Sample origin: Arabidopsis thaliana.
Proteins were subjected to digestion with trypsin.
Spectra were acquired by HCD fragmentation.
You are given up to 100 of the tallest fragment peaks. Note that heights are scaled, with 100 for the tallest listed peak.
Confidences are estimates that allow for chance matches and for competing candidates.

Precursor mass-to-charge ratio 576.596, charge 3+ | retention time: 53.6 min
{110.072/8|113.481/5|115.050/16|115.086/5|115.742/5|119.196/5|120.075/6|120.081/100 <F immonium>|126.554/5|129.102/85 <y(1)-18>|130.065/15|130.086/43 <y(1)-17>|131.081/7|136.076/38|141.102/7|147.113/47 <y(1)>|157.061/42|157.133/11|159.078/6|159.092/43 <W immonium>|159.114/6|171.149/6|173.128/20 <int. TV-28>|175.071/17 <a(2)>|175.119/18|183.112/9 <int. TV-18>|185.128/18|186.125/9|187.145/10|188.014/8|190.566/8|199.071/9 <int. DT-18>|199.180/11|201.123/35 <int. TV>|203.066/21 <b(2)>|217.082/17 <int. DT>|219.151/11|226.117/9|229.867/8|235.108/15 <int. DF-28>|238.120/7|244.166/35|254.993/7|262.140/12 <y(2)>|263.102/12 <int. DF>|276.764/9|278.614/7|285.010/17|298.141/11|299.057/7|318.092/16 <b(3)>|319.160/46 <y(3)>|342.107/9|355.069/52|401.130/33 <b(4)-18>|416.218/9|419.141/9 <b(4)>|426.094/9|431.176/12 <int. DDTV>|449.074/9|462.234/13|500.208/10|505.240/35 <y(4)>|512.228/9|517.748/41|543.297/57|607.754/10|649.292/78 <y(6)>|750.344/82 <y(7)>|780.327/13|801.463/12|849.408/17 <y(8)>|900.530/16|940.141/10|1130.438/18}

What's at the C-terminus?
Lysine (K).

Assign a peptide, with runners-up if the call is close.
SDDTVDFVVTGSWGDK - confident, 99%

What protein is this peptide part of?
Phosphoserine aminotransferase 1, chloroplastic (PSAT1, Q96255), residues 159 to 174 (not unique: other genes encoding it, 1).